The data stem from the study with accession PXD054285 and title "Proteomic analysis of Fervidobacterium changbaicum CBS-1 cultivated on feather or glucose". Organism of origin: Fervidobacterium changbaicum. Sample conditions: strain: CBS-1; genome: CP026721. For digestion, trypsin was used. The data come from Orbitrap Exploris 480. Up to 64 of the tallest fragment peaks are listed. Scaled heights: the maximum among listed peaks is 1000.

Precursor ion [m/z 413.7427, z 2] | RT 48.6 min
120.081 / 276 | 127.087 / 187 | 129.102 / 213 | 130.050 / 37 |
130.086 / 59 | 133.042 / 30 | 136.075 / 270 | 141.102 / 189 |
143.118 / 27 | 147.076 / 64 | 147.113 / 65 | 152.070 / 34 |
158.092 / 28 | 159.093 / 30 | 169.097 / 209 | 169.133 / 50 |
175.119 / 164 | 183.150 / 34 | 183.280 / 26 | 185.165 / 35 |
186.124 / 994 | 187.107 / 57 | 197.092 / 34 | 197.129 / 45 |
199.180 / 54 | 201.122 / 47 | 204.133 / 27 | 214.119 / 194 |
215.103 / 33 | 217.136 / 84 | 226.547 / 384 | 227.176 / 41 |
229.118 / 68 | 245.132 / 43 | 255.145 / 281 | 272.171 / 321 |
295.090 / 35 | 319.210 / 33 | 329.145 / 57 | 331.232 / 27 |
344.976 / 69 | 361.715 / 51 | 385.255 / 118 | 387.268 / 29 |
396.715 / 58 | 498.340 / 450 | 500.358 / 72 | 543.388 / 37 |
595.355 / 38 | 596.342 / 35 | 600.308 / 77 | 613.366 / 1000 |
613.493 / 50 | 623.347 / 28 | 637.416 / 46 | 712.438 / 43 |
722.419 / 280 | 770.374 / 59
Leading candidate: NVDLIPR (99%)
Modifications: none
Share of listed intensity explained: 55%
Bond coverage: 6 of 6
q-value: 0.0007
Protein's organism: Fervidobacterium changbaicum
Measured neutral mass: 825.471 Da
Order not fixed by the main ion series: none
Ions assigned:
y5+ 613.366
a2+ 186.124
y4+ 498.340
y2+ 272.171
y2-NH3+ 255.145
b2+ 214.119
y1+ 175.119
y3+ 385.255
int(DL) 229.118
b3+ 329.145
int(VD-CO) 187.107
int(LI-CO) 199.180
int(DL-CO) 201.122
y6+ 712.438
int(LI) 227.176
y5-H2O+ 595.355
y5-NH3+ 596.342
b2-NH3+ 197.092
int(VD) 215.103
y1-NH3+ 158.092